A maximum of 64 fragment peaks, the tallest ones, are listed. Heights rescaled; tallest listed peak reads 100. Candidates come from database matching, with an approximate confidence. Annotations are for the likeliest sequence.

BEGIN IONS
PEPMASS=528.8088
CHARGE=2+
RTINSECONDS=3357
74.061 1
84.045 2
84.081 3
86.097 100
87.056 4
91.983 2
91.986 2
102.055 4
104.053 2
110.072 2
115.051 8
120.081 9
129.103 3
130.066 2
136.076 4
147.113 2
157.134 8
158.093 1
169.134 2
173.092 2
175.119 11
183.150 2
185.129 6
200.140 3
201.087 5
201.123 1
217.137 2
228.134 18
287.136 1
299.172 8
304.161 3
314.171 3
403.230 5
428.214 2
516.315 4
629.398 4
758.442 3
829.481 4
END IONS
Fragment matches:
84.045,imm E-H2O
86.097,imm L/I
87.056,a1+
102.055,imm E
115.051,b1+
157.134,int. IA-CO
158.093,y1-NH3+
173.092,int. AE-CO
175.119,y1+
185.129,int. IA
200.140,a2+
201.087,int. AE
228.134,b2+
287.136,y2-NH3+
299.172,b3+
304.161,y2+
314.171,int. IAE
403.230,y3+
428.214,b4+
516.315,y4+
629.398,y5+
758.442,y6+
829.481,y7+
Top hit: (carb)-AIAELLVER
How sure: probable, 85%
Other possibilities: other (unlikely, 15%)
PTMs: carbamylation on the N-terminus
Elemental formula: C46H81N13O15
Monoisotopic mass: 1055.5975 Da
Precursor error: +5.2 ppm
Bond coverage: 8 of 8
Source protein: 3-oxoacyl-[acyl-carrier-protein] reductase (fabG, A0AAW4ASE2)
Location: 21-29
Taxon: Vibrio anguillarum

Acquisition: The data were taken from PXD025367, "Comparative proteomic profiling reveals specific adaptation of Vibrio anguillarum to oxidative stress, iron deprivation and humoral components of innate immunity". Sample source (organism): Vibrio anguillarum. The enzyme used for digestion was trypsin. Mass spectrometer: Q Exactive. Fragmentation method: HCD.